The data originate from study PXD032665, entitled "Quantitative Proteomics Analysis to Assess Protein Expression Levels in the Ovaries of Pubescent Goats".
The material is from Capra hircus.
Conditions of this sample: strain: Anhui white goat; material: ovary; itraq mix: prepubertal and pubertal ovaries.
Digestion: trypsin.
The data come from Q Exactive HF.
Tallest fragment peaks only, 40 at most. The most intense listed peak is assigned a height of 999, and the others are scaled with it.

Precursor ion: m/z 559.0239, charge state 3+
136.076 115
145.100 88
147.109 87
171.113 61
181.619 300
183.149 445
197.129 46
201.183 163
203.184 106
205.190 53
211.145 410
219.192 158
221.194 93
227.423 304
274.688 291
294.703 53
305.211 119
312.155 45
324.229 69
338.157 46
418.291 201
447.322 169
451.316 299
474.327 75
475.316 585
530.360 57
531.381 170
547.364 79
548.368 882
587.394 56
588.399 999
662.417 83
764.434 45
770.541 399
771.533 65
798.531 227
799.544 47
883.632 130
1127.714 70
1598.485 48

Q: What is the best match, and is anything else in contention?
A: [iTRAQ8plex]-LAVPIIDTPK[iTRAQ8plex]
Reliability: very strong

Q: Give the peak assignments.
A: b3 (588.399) | y2 (548.368) | a5 (770.541) | y1 (451.316) | y2++ (274.688) | b5 (798.531) | b1 (418.291) | tag ion (305.211) | internal PII (324.229) | y2-H2O (530.360) | y4 (764.434)

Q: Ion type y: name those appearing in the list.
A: y1, y2 and y4.

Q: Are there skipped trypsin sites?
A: No.

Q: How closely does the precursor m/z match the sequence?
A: The m/z calculates to 559.0253, so the error is -2.5 ppm.

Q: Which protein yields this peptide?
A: Serine protease 27 (PRSS27, A0A8C2P9R6), residues 170 to 179.